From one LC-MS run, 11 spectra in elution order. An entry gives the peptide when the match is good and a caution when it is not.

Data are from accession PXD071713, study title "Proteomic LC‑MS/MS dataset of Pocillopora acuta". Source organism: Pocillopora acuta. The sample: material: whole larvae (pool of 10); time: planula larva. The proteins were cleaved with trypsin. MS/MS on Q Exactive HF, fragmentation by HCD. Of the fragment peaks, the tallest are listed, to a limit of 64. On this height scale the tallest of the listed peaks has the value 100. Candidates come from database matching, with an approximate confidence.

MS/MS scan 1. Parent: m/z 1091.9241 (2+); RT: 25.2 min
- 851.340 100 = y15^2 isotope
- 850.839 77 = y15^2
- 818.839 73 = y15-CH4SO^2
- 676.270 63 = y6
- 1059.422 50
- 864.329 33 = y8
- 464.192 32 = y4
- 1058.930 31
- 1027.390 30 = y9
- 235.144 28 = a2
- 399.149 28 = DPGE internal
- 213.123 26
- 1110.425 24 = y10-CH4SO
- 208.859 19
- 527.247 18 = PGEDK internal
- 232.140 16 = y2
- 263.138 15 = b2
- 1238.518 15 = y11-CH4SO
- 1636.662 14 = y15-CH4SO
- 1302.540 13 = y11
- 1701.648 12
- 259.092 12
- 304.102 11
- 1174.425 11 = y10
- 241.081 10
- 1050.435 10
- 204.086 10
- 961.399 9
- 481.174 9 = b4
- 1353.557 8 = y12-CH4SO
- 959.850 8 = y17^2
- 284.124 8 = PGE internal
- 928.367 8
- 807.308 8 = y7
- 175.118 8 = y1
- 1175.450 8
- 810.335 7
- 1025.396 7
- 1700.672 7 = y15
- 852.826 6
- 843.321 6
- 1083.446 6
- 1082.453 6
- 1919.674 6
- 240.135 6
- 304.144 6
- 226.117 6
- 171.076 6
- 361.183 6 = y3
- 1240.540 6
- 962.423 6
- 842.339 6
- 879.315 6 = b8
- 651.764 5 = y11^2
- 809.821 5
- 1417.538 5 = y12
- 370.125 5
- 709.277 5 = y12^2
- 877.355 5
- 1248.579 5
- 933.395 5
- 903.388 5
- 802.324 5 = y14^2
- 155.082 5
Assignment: YVCDPGEDKM[+15.9949]YGMPDCEGR isolated at M+2 (strong)

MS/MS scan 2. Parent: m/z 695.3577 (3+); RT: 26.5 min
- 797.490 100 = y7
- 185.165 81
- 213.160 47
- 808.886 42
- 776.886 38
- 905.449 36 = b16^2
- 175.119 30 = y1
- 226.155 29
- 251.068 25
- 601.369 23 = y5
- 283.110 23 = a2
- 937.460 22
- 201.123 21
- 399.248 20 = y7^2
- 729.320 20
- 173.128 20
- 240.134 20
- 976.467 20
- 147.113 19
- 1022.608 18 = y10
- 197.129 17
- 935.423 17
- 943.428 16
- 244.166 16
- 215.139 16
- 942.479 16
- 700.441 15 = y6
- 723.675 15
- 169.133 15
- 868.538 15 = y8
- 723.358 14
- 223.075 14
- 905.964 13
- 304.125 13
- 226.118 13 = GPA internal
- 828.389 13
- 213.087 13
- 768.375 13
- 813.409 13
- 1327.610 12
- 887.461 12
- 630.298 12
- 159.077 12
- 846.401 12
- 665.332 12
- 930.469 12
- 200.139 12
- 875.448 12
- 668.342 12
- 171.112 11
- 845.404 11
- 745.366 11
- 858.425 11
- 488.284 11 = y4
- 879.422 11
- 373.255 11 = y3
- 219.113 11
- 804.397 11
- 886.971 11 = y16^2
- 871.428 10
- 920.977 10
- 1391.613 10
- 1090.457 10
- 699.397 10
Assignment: M[+15.9949]YYKDKTDGPAPVIDVVR isolated at M+1 (very strong)
Modifications: oxidation on M1

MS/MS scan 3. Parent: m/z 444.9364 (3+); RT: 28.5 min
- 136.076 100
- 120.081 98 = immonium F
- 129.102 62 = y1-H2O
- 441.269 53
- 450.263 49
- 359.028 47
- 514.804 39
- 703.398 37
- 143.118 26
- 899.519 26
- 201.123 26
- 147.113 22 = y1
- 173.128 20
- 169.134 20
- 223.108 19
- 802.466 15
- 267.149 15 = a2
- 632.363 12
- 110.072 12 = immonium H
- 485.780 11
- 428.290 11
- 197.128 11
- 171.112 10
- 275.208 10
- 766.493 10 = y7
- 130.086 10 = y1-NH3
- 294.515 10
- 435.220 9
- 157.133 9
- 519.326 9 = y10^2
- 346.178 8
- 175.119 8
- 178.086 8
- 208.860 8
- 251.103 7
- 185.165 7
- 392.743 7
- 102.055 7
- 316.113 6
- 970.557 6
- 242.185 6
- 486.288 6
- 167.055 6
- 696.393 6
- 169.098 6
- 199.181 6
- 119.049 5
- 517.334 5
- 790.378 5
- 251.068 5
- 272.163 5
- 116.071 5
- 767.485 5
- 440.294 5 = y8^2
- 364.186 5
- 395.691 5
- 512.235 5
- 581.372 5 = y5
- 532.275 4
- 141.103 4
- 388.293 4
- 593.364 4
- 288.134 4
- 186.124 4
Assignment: FFSAIGKVVHVK isolated at M+1 (moderate)

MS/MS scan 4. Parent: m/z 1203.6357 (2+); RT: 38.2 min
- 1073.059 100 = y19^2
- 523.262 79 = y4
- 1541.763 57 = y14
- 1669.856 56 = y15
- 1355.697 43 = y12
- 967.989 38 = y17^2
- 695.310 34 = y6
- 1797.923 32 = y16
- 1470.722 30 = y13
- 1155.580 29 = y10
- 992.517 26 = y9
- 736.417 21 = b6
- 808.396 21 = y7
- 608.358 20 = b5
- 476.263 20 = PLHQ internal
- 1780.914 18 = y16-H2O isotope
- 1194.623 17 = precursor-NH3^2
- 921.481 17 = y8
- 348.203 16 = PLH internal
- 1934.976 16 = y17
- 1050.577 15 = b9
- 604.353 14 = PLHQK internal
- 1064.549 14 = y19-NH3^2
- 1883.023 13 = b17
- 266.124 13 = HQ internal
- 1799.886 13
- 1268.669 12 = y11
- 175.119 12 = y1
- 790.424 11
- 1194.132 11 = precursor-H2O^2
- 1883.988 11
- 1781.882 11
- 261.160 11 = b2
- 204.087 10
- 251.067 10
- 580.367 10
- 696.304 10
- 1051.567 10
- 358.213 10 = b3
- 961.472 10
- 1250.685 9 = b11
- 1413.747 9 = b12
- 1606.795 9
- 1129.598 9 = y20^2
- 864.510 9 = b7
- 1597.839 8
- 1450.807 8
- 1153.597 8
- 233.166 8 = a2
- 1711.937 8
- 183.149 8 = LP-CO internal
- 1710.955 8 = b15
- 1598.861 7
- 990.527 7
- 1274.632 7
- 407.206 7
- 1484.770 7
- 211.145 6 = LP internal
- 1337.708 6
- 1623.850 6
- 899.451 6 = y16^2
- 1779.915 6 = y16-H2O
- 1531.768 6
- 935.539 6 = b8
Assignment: FLPLHQKADSLYALIGDGQYR isolated at M+1 (very strong)
Modifications: none

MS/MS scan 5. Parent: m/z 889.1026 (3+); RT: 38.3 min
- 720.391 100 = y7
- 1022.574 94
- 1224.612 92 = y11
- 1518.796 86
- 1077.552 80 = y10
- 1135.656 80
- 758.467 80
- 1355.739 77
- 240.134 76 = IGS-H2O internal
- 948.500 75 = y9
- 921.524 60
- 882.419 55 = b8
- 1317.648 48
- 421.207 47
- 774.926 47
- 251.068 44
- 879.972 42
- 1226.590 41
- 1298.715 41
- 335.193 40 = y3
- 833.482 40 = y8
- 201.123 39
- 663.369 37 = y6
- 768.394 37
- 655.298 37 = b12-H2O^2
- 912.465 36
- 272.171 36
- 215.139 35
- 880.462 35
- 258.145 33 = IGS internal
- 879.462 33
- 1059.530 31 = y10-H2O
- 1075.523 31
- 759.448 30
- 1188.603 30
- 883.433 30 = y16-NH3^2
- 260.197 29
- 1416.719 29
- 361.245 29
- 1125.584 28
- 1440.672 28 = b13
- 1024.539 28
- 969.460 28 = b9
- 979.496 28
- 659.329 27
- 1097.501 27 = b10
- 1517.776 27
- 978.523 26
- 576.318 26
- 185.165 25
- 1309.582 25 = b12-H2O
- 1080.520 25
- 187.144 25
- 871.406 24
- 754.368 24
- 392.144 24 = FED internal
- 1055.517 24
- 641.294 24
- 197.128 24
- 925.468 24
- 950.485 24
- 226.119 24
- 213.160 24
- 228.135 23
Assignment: AHILM[+15.9949]NGESQETLFEDIGSQISTK isolated at M+1 (strong)
Modifications: oxidation on M5

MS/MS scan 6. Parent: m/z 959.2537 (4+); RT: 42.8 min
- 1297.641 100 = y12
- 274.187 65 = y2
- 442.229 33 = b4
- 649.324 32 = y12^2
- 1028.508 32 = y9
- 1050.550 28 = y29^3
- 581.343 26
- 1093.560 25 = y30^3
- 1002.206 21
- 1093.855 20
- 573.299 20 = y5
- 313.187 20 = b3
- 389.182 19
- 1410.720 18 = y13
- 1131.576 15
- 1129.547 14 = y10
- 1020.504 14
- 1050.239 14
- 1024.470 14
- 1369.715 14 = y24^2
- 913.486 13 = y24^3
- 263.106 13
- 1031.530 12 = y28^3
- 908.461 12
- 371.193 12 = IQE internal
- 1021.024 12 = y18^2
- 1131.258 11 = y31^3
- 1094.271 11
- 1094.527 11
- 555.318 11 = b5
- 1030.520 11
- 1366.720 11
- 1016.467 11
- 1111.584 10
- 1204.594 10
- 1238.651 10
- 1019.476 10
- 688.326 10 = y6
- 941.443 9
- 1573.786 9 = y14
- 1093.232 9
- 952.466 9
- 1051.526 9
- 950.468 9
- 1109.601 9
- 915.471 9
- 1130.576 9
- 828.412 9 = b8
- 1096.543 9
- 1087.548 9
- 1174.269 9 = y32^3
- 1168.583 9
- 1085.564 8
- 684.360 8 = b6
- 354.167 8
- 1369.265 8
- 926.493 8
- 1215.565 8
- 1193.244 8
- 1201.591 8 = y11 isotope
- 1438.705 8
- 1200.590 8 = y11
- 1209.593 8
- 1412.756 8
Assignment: AIQELEGSPVAPSRFPLPLQ[+0.9840]QYLPATPKDDSPDVR isolated at M+1 (very weak); or AIQELEGSPVAPSRFPLPLQQ[+0.9840]YLPATPKDDSPDVR isolated at M+1 (very weak); or AIQELEGSPVAPSRFPLPLQQYLPATPKDDSPDVR isolated at M+2 (very weak)

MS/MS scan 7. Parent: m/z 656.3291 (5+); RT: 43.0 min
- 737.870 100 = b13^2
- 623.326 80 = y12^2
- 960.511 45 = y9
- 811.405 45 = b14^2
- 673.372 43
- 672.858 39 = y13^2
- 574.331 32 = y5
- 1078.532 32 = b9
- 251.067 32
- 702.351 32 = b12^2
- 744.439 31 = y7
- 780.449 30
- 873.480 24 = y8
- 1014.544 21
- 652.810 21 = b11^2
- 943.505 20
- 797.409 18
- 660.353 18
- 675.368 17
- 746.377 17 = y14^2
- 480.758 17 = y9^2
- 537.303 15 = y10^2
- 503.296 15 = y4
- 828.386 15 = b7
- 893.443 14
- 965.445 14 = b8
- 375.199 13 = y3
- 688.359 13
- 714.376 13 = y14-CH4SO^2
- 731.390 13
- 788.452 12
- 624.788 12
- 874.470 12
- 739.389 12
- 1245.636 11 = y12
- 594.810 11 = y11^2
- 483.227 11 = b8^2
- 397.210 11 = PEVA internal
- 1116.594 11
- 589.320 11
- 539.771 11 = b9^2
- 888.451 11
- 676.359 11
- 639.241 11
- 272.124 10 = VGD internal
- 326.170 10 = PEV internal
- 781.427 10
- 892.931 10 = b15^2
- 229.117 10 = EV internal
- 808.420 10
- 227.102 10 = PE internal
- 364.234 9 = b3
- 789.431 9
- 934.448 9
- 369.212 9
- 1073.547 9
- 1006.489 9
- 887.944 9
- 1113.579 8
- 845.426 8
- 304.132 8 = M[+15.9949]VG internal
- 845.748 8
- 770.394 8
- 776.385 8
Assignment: ILHGEYDHLPEVAFYM[+15.9949]VGDISEAVAKAER isolated at M+2 (very strong)
Modifications: oxidation on M16

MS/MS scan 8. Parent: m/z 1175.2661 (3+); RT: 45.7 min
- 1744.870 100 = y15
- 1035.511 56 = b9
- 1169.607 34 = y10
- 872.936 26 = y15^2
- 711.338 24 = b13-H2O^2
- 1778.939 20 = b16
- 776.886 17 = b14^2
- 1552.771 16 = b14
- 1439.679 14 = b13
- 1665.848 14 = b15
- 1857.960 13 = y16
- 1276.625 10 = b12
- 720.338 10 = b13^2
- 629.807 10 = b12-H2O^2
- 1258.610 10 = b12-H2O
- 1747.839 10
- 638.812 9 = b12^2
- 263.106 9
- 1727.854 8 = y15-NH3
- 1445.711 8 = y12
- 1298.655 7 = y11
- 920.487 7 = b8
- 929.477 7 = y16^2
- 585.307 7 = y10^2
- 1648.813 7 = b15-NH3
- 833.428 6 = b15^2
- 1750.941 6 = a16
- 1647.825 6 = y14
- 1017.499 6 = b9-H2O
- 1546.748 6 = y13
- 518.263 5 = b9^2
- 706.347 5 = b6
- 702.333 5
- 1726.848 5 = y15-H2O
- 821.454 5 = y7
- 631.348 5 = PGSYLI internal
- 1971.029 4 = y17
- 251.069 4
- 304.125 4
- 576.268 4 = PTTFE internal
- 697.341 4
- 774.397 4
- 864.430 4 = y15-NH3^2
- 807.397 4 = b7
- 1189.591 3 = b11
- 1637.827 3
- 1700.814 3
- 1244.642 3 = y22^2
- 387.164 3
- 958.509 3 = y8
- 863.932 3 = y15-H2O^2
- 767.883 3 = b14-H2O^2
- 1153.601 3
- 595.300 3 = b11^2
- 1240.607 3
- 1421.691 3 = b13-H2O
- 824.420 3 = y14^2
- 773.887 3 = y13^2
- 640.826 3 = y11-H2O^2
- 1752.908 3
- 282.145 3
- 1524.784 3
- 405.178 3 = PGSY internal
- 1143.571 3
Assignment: EVTGRYTLDPGSYLIIPTTFEPNHTGEFIVR isolated at M+1 (very strong)
Modifications: none

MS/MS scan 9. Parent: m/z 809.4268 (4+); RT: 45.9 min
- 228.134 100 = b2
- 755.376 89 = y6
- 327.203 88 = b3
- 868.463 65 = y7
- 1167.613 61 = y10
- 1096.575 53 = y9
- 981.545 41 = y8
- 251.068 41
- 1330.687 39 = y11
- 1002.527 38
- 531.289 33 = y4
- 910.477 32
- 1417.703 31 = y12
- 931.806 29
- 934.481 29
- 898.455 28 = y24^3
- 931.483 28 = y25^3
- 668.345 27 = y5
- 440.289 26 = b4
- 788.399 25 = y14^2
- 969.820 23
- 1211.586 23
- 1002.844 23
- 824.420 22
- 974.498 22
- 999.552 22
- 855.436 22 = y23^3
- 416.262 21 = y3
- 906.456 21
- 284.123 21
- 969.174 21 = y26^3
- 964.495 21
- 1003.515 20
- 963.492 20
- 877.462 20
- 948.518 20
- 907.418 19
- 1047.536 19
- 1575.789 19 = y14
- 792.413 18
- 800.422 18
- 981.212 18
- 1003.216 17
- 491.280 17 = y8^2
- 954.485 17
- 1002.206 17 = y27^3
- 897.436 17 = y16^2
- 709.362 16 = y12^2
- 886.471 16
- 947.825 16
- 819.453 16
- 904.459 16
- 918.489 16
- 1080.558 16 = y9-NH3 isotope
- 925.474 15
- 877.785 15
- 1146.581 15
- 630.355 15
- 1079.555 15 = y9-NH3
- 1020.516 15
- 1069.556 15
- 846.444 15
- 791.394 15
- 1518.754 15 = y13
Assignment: NIVLVEGVRTPFLM[+15.9949]AGTSYADLLSHDIQR isolated at M+3 (very strong)
Modifications: oxidation on M14

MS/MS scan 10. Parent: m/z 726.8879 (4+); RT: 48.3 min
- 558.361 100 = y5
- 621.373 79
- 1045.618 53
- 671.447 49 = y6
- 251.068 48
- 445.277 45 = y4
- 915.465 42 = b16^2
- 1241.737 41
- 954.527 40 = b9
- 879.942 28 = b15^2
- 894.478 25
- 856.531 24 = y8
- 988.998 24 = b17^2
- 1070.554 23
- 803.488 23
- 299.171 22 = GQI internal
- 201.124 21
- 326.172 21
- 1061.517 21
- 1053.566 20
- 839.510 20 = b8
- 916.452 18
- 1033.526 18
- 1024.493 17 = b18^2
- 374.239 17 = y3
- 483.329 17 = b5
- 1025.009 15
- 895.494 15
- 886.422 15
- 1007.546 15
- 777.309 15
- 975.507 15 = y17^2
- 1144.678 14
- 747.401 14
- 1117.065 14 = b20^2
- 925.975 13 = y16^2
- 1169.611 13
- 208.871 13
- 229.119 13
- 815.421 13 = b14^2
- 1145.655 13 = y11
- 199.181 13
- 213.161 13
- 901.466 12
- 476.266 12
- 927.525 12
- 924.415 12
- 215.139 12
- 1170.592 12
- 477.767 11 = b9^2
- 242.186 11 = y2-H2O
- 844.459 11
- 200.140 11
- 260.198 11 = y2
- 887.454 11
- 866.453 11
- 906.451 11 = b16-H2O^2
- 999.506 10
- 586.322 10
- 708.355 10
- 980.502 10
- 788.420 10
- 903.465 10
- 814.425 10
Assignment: AGLKLQDIDVFEYHEAFAGQILANLK isolated at M+1 (very strong)
Modifications: none

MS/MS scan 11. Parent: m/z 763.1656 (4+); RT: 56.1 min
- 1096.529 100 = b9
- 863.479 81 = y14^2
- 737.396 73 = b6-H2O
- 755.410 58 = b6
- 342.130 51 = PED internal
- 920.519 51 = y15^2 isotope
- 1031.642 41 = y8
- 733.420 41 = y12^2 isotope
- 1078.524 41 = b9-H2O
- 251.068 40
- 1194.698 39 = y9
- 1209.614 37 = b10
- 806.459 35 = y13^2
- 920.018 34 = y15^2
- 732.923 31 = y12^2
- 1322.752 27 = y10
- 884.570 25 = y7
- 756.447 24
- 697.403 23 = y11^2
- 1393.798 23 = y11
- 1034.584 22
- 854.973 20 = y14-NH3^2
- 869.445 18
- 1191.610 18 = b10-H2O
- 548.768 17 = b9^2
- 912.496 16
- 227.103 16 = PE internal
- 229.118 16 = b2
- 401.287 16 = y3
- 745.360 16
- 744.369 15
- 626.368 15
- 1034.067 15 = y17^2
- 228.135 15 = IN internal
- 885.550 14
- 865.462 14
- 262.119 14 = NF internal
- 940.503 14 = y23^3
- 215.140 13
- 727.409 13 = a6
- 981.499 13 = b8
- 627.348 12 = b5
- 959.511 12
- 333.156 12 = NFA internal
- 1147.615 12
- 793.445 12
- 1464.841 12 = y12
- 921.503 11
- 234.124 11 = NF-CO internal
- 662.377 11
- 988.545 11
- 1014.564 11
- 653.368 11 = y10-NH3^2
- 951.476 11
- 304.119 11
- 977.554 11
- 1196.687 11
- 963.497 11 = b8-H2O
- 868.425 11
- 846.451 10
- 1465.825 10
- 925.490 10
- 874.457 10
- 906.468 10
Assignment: EVLREQPEDIINFAAQYFKNQLLIR isolated at M+2 (very strong)
Modifications: none